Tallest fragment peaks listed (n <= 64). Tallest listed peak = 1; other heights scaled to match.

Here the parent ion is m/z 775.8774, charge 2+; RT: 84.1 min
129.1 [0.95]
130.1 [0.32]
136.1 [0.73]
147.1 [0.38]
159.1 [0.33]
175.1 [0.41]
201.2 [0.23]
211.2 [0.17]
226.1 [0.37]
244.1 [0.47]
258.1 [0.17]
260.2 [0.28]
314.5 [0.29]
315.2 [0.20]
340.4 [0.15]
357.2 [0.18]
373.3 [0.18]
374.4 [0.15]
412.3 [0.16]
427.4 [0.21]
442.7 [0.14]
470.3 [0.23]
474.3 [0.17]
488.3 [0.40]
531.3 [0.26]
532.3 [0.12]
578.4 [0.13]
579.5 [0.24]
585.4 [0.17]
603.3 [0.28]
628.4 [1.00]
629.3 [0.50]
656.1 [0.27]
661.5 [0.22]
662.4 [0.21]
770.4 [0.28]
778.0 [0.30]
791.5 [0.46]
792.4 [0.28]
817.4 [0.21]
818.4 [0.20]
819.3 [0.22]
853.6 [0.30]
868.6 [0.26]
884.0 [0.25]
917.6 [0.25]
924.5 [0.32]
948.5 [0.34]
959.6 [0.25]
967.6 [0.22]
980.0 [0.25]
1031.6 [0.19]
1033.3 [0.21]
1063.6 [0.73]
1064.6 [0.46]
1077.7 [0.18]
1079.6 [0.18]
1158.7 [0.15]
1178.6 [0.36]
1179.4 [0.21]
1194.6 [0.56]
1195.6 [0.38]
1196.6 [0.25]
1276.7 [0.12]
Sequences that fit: {"[+42.0106]-ADKMDMSLEDIIK": "50%", "[+42.0106]-ADKMDMSLEDILK": "50%"}
These differ only by I and L, which have the same mass.
Identified fragments under the best match:
129.1 [0.95] y1-18
130.1 [0.32] ?
136.1 [0.73] ?
147.1 [0.38] y1
159.1 [0.33] ?
175.1 [0.41] ?
201.2 [0.23] a2
211.2 [0.17] b2-18
226.1 [0.37] ?
244.1 [0.47] ?
258.1 [0.17] ?
260.2 [0.28] y2
314.5 [0.29] ?
315.2 [0.20] ?
340.4 [0.15] ?
357.2 [0.18] b3
373.3 [0.18] y3
374.4 [0.15] ?
412.3 [0.16] ?
427.4 [0.21] ?
442.7 [0.14] ?
470.3 [0.23] b4-18
474.3 [0.17] ?
488.3 [0.40] b4 or y4
531.3 [0.26] ?
532.3 [0.12] ?
578.4 [0.13] ?
579.5 [0.24] ?
585.4 [0.17] ?
603.3 [0.28] b5
628.4 [1.00] ?
629.3 [0.50] ?
656.1 [0.27] ?
661.5 [0.22] ?
662.4 [0.21] ?
770.4 [0.28] ?
778.0 [0.30] ?
791.5 [0.46] ?
792.4 [0.28] ?
817.4 [0.21] y7
818.4 [0.20] ?
819.3 [0.22] ?
853.6 [0.30] ?
868.6 [0.26] ?
884.0 [0.25] ?
917.6 [0.25] ?
924.5 [0.32] ?
948.5 [0.34] y8
959.6 [0.25] ?
967.6 [0.22] ?
980.0 [0.25] ?
1031.6 [0.19] ?
1033.3 [0.21] ?
1063.6 [0.73] y9
1064.6 [0.46] y9 isotope
1077.7 [0.18] ?
1079.6 [0.18] ?
1158.7 [0.15] ?
1178.6 [0.36] b10
1179.4 [0.21] b10 isotope
1194.6 [0.56] y10
1195.6 [0.38] y10 isotope
1196.6 [0.25] ?
1276.7 [0.12] ?

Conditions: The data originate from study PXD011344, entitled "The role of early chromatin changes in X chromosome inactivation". Sample species: Mus musculus. The digesting enzyme was trypsin. The measurements used Orbitrap Fusion as the mass spectrometer and HCD for fragmentation. Fragment masses are of low resolution, good to about 0.5 m/z.